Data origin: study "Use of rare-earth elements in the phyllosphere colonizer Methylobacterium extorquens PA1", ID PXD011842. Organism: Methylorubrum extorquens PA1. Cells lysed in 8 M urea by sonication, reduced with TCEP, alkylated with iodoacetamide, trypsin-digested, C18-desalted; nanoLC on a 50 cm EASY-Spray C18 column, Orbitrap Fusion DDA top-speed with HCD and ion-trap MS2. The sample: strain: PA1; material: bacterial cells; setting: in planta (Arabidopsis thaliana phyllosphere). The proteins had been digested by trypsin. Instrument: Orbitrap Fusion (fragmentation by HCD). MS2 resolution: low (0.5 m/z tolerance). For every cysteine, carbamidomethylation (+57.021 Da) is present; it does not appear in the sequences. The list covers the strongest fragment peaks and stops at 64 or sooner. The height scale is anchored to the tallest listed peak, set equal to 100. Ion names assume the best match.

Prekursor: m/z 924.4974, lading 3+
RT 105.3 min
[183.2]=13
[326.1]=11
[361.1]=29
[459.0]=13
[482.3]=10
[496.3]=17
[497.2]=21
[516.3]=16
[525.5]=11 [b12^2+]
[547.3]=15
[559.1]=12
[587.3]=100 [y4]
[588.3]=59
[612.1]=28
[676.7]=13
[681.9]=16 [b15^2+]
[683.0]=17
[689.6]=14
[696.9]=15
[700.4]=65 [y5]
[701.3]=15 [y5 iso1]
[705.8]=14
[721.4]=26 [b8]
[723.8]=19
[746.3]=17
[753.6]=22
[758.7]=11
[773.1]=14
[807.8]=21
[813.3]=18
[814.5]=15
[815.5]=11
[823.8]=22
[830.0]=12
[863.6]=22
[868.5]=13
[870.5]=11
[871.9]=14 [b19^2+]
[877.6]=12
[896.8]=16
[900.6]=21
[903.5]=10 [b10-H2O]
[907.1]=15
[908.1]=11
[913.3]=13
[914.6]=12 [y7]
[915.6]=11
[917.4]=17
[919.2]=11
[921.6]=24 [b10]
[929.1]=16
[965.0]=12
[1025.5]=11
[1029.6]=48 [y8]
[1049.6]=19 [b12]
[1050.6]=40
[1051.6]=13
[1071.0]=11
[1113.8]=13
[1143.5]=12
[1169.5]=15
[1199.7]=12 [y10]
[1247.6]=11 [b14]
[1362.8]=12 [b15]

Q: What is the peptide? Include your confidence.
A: GGEVGAHILSGAVVDPLGLDTLLPEWR
P(correct): 99%
Alternative assignments: n/a

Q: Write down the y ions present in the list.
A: y4, y5, y7, y8 and y10.

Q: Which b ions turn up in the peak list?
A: b8, b10, b12, b14, b15 and b19.

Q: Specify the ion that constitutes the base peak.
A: Peak m/z 587.3 -> y4: the last 4 residues (PEWR), charge 1+.